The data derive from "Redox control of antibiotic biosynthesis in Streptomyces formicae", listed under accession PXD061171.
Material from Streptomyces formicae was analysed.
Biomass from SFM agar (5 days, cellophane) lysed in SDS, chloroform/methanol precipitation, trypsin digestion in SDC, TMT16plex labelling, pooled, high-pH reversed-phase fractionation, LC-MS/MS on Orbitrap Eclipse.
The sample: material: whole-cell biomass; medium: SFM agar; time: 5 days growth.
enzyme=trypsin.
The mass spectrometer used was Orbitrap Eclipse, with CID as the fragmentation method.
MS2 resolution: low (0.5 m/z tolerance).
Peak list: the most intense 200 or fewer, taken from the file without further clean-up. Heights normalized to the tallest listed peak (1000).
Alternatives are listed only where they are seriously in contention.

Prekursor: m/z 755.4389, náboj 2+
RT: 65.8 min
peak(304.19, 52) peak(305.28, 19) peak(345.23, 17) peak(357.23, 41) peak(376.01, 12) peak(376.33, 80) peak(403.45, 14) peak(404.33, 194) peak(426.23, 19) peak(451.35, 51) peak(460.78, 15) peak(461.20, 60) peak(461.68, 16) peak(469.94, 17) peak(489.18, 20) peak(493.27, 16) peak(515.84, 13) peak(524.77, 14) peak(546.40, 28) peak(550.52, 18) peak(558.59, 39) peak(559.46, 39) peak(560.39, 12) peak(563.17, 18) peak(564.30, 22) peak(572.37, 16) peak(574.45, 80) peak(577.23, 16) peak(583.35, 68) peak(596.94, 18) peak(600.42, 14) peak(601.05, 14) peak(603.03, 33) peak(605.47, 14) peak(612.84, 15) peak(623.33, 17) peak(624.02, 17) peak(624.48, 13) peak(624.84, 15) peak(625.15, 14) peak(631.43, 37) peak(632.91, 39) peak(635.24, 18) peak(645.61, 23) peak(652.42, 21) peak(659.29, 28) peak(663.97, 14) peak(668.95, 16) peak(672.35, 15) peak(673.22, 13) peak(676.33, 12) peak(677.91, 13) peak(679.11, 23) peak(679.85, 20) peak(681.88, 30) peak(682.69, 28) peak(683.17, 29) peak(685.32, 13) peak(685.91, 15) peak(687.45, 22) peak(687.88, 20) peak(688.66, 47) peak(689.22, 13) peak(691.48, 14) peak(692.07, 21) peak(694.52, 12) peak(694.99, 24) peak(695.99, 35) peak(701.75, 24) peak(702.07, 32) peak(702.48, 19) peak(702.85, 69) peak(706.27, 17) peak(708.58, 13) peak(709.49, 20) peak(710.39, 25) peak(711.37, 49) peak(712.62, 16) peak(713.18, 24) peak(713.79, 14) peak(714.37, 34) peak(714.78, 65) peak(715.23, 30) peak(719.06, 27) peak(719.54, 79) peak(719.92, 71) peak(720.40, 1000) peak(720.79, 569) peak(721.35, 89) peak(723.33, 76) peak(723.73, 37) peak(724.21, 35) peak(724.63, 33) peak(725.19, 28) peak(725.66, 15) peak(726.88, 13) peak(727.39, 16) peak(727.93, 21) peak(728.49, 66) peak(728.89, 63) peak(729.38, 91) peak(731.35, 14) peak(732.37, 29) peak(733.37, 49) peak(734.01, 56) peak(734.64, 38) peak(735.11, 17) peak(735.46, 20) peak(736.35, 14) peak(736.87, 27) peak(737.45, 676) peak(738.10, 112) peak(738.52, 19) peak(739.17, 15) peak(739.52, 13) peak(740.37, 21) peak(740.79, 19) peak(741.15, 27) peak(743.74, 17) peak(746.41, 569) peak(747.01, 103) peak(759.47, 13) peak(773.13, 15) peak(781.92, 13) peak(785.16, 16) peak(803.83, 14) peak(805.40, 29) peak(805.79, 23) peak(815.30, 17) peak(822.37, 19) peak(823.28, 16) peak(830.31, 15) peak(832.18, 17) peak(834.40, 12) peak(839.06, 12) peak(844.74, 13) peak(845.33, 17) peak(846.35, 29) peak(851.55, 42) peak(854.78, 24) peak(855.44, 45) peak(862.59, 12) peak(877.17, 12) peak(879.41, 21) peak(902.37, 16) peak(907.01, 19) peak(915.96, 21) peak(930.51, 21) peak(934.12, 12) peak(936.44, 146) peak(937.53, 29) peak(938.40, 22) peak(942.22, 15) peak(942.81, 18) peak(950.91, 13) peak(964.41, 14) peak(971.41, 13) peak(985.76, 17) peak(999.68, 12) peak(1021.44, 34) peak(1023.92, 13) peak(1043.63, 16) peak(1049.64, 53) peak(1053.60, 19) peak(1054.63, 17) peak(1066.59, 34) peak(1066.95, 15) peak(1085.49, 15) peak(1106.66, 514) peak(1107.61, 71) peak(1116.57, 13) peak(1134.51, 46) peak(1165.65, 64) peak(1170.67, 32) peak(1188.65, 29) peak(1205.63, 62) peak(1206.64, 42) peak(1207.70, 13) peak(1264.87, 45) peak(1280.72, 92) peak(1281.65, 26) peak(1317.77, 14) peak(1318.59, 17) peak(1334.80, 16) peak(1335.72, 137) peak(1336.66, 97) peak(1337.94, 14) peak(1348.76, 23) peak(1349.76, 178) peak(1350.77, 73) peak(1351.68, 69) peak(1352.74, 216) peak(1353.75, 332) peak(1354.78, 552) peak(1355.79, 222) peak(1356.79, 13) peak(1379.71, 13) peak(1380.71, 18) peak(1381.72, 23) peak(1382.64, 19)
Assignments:
376.33	a1
404.33	b1
546.40	a3
574.45	b3
631.43	b4
746.41	precursor-H2O^2
851.55	b6
879.41	y8
936.44	y9
937.53	y9 iso1
1066.59	b8
1106.66	y11
1107.61	y11 iso1
1165.65	b9
1264.87	b10
1335.72	b11
1336.66	b11 iso1
First choice: [TMTpro]-VGLGGYSQVVAR
Est. probability: 0.99
Mass error: -0.2 ppm
Explained intensity: 21%
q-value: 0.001
Source protein: Transcriptional regulator, TetR family (KY5_5278c, A0A291QFK6)
Position in protein: 165-176
Organism: Streptomyces formicae
Specificity: one end was not made by the enzyme